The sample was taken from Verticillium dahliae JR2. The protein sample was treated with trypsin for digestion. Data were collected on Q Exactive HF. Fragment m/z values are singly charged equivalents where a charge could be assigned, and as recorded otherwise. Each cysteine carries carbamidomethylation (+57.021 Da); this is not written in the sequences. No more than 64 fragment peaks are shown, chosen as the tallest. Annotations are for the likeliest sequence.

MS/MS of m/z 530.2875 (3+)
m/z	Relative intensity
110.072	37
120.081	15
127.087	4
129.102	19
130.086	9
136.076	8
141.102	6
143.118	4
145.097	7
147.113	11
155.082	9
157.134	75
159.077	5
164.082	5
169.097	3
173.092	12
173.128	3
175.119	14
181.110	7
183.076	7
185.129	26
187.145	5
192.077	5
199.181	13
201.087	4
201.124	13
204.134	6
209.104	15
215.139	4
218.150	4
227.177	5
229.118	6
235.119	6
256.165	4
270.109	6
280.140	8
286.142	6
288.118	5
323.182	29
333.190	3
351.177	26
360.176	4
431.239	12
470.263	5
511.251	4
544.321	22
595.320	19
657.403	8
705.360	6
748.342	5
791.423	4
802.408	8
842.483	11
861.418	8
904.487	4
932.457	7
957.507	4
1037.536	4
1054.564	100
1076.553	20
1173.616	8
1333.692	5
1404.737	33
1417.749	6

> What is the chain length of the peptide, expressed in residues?
It contains 15 residues.

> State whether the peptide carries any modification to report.
No, nothing to report.

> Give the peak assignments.
imm(H) 110.072, a2 157.134, y1 175.119, internal-AH-CO 181.110, b2 185.129, internal-LL-CO 199.181, internal-AH 209.104, internal-LL 227.177, internal-HP 235.119, b3 256.165, internal-AAH 280.140, internal-AAAH 351.177, y3 431.239, internal-PDNAL 511.251, y4 544.321, y5 657.403, y7 842.483, b9 861.418, b10 932.457, y8 957.507, y9-NH3 1037.536, y9 1054.564, y10-H2O 1173.616, y12 1333.692, y13 1404.737

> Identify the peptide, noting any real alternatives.
* ALAAAHPDNALLQQR (confidence 99%)

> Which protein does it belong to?
SRP54-type proteins GTP-binding domain-containing protein (BJF96_g2463, A0A2J8CB17), residues 82 to 96.